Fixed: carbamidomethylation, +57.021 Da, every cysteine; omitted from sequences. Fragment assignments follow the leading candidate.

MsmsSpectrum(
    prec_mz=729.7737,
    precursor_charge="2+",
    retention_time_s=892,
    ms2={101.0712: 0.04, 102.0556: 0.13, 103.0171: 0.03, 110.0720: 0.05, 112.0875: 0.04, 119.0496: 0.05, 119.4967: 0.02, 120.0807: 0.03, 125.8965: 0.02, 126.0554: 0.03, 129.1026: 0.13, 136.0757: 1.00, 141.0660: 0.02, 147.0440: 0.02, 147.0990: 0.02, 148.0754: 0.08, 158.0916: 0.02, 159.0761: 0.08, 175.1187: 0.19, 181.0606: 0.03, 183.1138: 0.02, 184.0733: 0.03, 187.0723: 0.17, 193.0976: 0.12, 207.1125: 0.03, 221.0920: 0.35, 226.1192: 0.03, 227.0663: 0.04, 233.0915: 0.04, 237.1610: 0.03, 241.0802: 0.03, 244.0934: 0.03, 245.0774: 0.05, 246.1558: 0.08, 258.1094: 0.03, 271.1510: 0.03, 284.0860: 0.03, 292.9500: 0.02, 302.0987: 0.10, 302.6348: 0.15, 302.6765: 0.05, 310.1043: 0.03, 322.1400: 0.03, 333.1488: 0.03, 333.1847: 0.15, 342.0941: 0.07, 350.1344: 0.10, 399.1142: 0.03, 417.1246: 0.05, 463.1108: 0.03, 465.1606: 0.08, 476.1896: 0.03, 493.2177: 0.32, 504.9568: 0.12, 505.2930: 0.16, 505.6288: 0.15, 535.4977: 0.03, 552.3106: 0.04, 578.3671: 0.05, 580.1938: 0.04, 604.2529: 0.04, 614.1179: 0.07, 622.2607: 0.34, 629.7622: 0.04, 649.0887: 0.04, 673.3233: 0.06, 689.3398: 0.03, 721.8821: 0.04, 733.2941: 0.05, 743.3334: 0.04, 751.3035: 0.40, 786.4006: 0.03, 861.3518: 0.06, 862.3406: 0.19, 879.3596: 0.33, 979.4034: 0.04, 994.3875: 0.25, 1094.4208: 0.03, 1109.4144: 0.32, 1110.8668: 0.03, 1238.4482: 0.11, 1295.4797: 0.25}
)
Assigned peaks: 101.07: immonium Q, 102.06: immonium E, 112.09: immonium R-NH3, 136.08: immonium Y, 141.07: int(SA-H2O), 158.09: y1-NH3, 159.08: int(SA), 175.12: y1, 187.07: int(GE), 193.10: a2, 221.09: b2, 227.07: int(ED-H2O), 244.09: int(DQ), 245.08: int(ED), 246.16: y2, 258.11: int(QE), 284.09: int(GED-H2O), 302.10: int(GED), 322.14: a3, 333.18: y3, 350.13: b3, 417.12: int(GEDD), 465.16: b4, 476.19: y4-NH3, 493.22: y4, 604.25: y5-H2O, 622.26: y5, 733.29: y6-H2O, 751.30: y6, 861.35: y7-H2O, 862.34: y7-NH3, 879.36: y7, 994.39: y8, 1109.41: y9, 1238.45: y10, 1295.48: y11
Candidates, best first:
  YGEDDQEECSAR | 99%
Modifications: only the fixed ones
Molecular formula: C56H83N17O27S
Precursor mass error: -2.5 ppm
Share of listed intensity explained: 72%
Cleavages seen: 11 of 11
From protein: Lysine specific demethylase 5B (EmuJ_000516400, A0A068Y6Q8)
Position in protein: 296-307
Organism: Echinococcus multilocularis
Observed mass: 1457.533 Da
Residues whose order the peaks leave open: none

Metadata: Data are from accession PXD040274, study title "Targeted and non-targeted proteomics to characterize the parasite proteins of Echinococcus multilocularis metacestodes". In terms of species, the sample is from Echinococcus multilocularis. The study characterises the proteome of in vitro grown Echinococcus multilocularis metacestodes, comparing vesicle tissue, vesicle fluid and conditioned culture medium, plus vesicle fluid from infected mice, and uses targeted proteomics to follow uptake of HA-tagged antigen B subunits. Conditions of this sample: material: metacestode vesicle tissue; method: nanoLC C18, Q Exactive, data-dependent label-free. Proteolytic enzyme: trypsin. Fragmentation mode: HCD.